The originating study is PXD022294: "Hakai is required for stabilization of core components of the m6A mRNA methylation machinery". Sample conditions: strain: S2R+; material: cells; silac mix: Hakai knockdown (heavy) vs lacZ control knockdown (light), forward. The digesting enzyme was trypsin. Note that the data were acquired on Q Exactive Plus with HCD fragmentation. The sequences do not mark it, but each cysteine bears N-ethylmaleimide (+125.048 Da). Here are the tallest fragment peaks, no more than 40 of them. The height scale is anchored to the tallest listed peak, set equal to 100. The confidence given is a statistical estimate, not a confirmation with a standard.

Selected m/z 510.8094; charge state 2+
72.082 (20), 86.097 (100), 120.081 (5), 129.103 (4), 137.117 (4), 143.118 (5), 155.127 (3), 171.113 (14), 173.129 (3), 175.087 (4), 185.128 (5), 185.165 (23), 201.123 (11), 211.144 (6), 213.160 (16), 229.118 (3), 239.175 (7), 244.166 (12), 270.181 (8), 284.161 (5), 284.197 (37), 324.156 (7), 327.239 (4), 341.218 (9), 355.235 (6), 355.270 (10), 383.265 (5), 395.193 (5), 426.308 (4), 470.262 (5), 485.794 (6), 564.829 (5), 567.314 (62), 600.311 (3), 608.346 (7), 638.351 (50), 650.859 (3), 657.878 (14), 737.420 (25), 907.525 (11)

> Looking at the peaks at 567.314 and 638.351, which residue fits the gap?
It works out to 71.037, which fits alanine (A) (residue mass 71.037).

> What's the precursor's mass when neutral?
The m/z less the proton mass (1.00728), all multiplied by 2, is 1019.604 Da.

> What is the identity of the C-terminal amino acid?
K = lysine.

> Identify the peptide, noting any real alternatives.
LGLVAPPEPK (prob. 99%)

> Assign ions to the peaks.
y2 +PK 244.17
y4 +PE 470.26
y5 +P 567.31
y5++ 284.16
y6 +A 638.35
y7 +V 737.42
y9 +GL 907.53
b2 +LG 171.11
b3 +L 284.20
b4 +V 383.27
y1-H2O 129.10
a2 143.12
a4 355.27
internal-LV-CO 185.17
internal-LV 213.16
internal-GLV 270.18
internal-PPE 324.16
internal-GLVA 341.22
internal-APPE 395.19
imm V 72.08
imm L/I 86.10

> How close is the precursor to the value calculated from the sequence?
The calculated m/z equals 510.8080; accordingly, the error equals +2.7 ppm.

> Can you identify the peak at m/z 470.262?
What appears at m/z 470.262 is y4, namely the last 4 residues (PEPK), charge 1+.

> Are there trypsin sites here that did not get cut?
Count: 0.

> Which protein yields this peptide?
Precursor RNA processing 3, isoform A (Prp3, Q9VW52), residues 386 to 395.